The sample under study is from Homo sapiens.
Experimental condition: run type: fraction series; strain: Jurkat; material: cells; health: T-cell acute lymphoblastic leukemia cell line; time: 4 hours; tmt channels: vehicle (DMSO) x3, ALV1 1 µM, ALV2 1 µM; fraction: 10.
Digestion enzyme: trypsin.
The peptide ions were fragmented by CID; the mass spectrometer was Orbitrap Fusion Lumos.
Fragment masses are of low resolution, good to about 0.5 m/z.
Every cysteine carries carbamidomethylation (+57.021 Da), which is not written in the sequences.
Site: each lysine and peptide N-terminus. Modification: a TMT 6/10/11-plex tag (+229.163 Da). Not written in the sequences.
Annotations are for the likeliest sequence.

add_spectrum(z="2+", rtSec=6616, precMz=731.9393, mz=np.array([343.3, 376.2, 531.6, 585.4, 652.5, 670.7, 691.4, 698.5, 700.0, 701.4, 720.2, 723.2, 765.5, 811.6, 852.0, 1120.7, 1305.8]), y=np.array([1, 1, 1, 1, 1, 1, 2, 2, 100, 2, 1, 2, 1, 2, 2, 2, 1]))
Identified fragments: 343.3 [b1] | 585.4 [b3] | 652.5 [y3] | 698.5 [b4] | 723.2 [p-18^2] | 811.6 [b5]
ID: INQILM[+15.9949]EK
Certainty: 0.90
Lower-ranked matches: none close
Formula: C59[13C]8H117N13[15N]2O18S | Calculated monoisotopic mass: 1461.8631 Da | Precursor mass error: +0.7 ppm | Explained intensity: 7% | Bonds covered: 4 of 7 | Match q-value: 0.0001 | From protein: Integrator complex subunit 3 (INTS3, Q68E01) | Position in protein: 126-133 | Order not shown by the fragments: N2-Q3, M6-K8